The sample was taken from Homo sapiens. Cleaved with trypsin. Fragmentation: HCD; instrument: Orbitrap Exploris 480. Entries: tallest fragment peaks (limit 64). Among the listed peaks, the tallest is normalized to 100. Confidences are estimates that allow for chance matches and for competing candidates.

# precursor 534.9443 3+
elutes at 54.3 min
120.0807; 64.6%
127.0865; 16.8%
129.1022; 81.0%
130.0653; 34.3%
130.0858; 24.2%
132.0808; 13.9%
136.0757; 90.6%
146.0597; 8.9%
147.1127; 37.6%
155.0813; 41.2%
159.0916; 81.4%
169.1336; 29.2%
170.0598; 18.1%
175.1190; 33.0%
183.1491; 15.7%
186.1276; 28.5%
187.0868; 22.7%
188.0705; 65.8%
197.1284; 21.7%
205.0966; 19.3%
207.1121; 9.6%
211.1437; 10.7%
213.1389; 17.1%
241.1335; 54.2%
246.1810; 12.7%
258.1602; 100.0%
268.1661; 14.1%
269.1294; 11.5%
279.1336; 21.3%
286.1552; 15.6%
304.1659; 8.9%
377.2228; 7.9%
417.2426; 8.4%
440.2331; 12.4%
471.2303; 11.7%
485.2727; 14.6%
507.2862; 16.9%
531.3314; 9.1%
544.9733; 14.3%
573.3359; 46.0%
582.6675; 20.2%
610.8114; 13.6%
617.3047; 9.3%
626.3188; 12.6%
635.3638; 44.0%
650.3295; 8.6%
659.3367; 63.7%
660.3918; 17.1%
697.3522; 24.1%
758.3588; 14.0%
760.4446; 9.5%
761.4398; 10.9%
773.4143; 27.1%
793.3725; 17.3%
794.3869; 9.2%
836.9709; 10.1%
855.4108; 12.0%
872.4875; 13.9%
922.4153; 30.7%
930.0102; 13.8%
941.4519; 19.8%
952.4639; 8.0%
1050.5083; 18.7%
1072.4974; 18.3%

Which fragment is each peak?
258.1602 -> a2, 159.0916 -> imm. W, 129.1022 -> y1-H2O, 659.3367 -> y12 2+, 147.1127 -> y1, 922.4153 -> y8, 130.0858 -> y1-NH3, 1050.5083 -> y9, 793.3725 -> y7, 286.1552 -> b2, 268.1661 -> internal PGL, 610.8114 -> y11 2+, 246.1810 -> y2, 440.2331 -> b4, 617.3047 -> y5-H2O, 650.3295 -> y12-H2O 2+, 377.2228 -> y3

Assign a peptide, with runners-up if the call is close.
WVPGLKESAEEMVK, firm

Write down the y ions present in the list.
y1, y2, y3, y7, y8, y9, y11 and y12.

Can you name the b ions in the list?
b2 and b4.